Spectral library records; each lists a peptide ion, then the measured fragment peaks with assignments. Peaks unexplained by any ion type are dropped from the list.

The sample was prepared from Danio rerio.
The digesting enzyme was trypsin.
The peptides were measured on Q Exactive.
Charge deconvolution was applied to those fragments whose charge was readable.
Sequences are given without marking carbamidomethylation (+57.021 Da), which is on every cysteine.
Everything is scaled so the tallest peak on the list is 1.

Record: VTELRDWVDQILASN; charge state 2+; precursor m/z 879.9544
101.07 / 0.208 [Imm-Q]
102.06 / 0.186 [Imm-E]
133.06 / 0.455 [y1]
159.09 / 0.217 [Imm-W]
173.13 / 0.141 [a2]
201.12 / 0.301 [b2]
202.08 / 0.123 [y2-H2O]
203.07 / 0.158 [y2-NH3]
220.09 / 0.483 [y2]
273.12 / 0.125 [y3-H2O]
291.13 / 0.149 [y3]
312.15 / 0.087 [b3-H2O]
343.16 / 0.087 [internal-VDQ]
357.18 / 0.094 [internal-DQI]
404.21 / 0.107 [y4]
900.45 / 0.098 [b7]
999.52 / 0.234 [b8]
1114.55 / 0.381 [b9]
1242.61 / 1.000 [b10]
1355.70 / 0.485 [b11]
1468.75 / 0.164 [b12]
1539.80 / 0.118 [b13]
P(correct): 0.99

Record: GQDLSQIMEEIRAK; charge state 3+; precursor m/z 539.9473
101.07 / 0.184 [Imm-Q]
102.06 / 0.112 [Imm-E]
104.05 / 0.147 [Imm-M]
129.10 / 0.250 [y1-H2O]
130.09 / 0.186 [y1-NH3]
147.11 / 0.379 [y1]
158.09 / 0.077 [a2]
169.06 / 0.479 [b2-NH3]
186.09 / 0.462 [b2]
201.12 / 0.607 [y2-NH3]
216.10 / 0.403 [internal-SQ]
229.12 / 0.253 [internal-DL]
284.09 / 0.237 [b3-NH3]
301.11 / 0.185 [b3]
329.18 / 0.140 [internal-LSQ]
374.25 / 0.103 [y3]
444.21 / 0.075 [internal-QDLS]
487.33 / 0.172 [y4]
616.38 / 0.200 [y5]
745.42 / 0.490 [y6]
876.46 / 1.000 [y7]
989.54 / 0.551 [y8]
1100.58 / 0.192 [y9-NH3]
1204.63 / 0.506 [y10]
1317.71 / 0.128 [y11]
1432.74 / 0.419 [y12]
P(correct): 0.99